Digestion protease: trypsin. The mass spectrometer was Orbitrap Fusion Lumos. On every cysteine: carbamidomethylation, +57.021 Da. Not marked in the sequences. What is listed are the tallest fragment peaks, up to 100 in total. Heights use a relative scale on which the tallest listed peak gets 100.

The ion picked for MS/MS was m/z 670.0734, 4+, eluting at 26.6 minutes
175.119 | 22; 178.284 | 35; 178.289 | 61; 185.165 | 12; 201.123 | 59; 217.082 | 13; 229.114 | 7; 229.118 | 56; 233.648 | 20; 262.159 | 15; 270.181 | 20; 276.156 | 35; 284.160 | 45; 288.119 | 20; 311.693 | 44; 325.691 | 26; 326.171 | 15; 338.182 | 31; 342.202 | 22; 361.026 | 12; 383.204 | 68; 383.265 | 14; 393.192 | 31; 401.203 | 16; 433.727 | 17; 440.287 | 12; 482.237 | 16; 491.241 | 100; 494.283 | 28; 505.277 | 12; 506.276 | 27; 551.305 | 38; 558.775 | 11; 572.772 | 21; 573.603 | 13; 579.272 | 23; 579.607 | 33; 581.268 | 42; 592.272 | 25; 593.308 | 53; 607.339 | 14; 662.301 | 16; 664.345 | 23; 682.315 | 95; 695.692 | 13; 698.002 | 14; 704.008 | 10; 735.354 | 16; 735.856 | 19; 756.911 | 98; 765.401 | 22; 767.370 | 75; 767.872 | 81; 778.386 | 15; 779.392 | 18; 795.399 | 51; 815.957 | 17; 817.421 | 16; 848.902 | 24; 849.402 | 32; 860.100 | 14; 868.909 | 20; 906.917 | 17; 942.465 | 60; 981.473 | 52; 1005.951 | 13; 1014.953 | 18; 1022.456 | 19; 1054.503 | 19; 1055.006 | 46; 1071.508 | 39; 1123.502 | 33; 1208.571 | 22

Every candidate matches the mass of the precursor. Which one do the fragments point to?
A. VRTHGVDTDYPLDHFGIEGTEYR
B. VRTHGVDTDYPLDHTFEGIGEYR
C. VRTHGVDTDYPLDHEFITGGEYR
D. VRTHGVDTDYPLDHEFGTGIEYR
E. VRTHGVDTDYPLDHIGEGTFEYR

The peptide is VRTHGVDTDYPLDHEFITGGEYR (C).

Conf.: 0.99
Fragment ions:
- y1, 175.119
- int(LD-28), 201.123
- int(DT), 217.082
- int(LD), 229.118
- b5^2, 276.156
- b6^2, 325.691
- int(PLD), 326.171
- y2, 338.182
- b7^2, 383.204
- b8^2, 433.727
- b9-18^2, 482.237
- b9^2, 491.241
- b4, 494.283
- b5, 551.305
- b10^2, 572.772
- b15^3, 579.272
- b15^3 13C, 579.607
- y5, 581.268
- int(PLDHE), 592.272
- y11^2, 662.301
- y6, 682.315
- b13^2, 735.354
- b13^2 13C, 735.856
- b7, 765.401
- y13^2, 767.370
- y13^2 13C, 767.872
- y7, 795.399
- y14^2, 848.902
- y14^2 13C, 849.402
- y8, 942.465
- b9, 981.473
- y9, 1071.508
- y10, 1208.571